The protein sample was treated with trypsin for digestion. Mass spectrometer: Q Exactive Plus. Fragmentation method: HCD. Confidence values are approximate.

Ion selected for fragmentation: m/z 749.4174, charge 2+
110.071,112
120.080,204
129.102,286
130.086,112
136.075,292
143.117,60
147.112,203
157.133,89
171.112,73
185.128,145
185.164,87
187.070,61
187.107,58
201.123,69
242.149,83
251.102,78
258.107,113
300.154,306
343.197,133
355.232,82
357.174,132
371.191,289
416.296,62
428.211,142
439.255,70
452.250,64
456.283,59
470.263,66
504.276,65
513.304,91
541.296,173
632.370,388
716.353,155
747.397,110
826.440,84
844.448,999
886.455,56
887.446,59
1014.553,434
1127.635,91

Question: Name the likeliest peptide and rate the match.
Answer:
1. IADAIGIPDSELRK (99%)

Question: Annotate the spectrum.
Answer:
844.448: y7
1014.553: y9
632.370: y5
300.154: b3
371.191: b4
129.102: y1-H2O
147.112: y1
541.296: b6
185.128: b2
343.197: a4
357.174: int DAIG
258.107: int ADA
130.086: y1-NH3
747.397: y6
1127.635: y10
513.304: a6
157.133: a2
826.440: y7-H2O
242.149: int AIG
355.232: int AIGI
171.112: int IG
470.263: y8-H2O 2+
416.296: y3
187.070: int AD
143.117: int IG-CO